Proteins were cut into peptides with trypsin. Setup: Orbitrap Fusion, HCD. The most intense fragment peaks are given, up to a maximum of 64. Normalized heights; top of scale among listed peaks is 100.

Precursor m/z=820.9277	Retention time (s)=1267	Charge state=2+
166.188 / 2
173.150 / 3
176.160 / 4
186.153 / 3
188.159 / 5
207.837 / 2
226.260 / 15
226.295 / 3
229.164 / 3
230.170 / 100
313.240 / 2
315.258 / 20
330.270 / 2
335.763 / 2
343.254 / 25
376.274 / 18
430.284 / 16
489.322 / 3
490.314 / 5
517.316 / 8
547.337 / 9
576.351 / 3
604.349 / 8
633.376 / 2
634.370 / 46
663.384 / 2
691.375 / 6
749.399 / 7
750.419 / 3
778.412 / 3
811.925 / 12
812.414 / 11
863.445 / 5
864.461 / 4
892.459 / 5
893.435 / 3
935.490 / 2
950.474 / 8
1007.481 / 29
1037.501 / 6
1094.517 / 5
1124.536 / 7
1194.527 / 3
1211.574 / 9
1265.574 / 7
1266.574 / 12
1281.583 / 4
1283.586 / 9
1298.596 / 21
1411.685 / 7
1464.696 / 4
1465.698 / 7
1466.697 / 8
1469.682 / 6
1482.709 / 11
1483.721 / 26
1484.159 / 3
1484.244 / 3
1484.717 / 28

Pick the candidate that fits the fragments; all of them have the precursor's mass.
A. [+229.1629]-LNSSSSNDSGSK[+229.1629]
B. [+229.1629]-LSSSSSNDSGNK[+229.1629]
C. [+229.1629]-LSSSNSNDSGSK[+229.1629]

Candidate B. Matched b and y ion counts: 4 for A, 21 for B and 10 for C.

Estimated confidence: very high
Ions assigned: {"230.170": "intact tag", "315.258": "a1", "343.254": "b1", "376.274": "y1", "430.284": "b2", "489.322": "a3", "490.314": "y2", "517.316": "b3", "547.337": "y3", "576.351": "a4", "604.349": "b4", "634.370": "y4", "663.384": "a5", "691.375": "b5", "749.399": "y5", "750.419": "a6", "778.412": "b6", "811.925": "parent-18^2", "812.414": "parent-17^2", "863.445": "y6", "864.461": "a7", "892.459": "b7", "950.474": "y7", "1007.481": "b8", "1037.501": "y8", "1094.517": "b9", "1124.536": "y9", "1194.527": "y10-17", "1211.574": "y10", "1265.574": "b11", "1281.583": "y11-17", "1298.596": "y11"}